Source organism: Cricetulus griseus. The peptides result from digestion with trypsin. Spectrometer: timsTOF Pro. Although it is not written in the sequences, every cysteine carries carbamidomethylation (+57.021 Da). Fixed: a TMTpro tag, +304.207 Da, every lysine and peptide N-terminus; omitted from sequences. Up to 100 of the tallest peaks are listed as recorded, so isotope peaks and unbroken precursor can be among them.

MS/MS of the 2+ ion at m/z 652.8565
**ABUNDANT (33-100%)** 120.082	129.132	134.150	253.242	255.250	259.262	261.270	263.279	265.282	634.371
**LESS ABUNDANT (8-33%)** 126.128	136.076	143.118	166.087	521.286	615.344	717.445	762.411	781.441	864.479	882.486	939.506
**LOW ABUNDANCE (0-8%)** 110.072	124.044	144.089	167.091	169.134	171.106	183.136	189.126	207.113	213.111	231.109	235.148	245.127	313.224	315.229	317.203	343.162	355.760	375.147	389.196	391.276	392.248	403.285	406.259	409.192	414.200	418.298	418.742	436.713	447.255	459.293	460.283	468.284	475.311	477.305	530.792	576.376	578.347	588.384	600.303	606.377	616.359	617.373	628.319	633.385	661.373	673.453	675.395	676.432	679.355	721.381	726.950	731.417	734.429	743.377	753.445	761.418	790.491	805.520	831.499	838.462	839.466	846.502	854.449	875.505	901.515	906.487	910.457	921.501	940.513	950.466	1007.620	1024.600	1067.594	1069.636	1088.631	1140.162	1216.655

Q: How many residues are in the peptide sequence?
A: The peptide has 9 residues.

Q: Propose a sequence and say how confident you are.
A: SELFTGISF
Probability correct: 99%

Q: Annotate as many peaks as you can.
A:
120.08	immonium F
126.13	reporter
129.13	reporter
134.15	reporter
166.09	y1+
167.09	y1+ isotope
392.25	b1+
521.29	b2+
606.38	a3+
616.36	b3-H2O+
634.37	b3+
753.45	a4+
781.44	b4+
864.48	b5-H2O+
882.49	b5+
921.50	b6-H2O+
939.51	b6+
940.51	b6+ isotope

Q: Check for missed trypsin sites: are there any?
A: No missed sites.